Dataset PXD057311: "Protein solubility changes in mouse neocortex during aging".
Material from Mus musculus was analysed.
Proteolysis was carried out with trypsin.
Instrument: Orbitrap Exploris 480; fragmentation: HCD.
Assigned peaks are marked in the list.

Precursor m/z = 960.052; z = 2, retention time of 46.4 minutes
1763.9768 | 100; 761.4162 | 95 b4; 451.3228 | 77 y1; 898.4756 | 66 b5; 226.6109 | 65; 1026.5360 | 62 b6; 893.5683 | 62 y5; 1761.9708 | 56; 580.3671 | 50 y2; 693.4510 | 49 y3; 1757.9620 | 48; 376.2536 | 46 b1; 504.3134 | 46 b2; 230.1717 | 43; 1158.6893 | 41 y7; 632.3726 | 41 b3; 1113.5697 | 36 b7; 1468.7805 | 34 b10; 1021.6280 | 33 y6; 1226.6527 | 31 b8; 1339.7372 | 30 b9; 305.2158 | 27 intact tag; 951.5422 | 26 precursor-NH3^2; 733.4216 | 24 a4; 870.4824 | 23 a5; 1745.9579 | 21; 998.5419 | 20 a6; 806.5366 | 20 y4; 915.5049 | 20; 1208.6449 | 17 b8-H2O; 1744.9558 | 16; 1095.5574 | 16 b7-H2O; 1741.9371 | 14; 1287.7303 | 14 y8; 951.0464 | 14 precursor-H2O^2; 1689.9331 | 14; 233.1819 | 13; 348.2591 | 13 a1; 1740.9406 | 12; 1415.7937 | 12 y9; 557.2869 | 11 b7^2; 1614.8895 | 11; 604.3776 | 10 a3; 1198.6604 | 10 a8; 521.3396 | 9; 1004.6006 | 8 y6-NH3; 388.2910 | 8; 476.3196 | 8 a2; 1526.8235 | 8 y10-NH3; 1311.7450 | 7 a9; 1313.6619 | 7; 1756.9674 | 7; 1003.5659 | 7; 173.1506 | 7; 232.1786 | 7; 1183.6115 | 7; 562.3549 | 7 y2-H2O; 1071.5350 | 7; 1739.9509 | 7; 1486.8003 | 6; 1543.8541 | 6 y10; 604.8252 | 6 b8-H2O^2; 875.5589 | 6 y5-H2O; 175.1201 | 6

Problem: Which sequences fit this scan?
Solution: (+304.21)-AQQEHQSLLEK(+304.21)
Confidence: 99%